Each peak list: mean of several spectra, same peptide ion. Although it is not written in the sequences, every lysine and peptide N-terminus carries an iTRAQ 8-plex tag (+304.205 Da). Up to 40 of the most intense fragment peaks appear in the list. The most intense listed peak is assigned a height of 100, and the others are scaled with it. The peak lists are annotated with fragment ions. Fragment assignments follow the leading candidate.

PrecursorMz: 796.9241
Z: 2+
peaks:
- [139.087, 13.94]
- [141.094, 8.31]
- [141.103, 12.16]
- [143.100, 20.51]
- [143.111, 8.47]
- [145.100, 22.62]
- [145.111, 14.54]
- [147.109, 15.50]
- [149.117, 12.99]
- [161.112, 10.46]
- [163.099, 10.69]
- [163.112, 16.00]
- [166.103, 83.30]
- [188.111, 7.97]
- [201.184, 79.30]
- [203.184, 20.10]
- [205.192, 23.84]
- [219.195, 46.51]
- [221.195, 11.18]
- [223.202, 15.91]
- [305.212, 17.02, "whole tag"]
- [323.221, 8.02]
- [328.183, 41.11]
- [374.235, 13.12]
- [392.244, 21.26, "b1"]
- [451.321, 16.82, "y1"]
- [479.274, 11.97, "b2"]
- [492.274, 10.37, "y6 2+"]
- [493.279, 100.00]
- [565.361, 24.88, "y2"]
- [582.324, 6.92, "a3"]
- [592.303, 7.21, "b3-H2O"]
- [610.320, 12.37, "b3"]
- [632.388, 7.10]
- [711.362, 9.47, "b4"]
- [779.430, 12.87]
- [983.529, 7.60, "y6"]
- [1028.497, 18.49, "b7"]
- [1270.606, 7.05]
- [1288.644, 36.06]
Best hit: SSMTTTDNK
Assignment confidence: firm
Other candidates: -
Backbone bonds with an ion: 6 of 8
Taxon: Escherichia coli

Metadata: Species sampled: Escherichia coli. Fragmentation: HCD.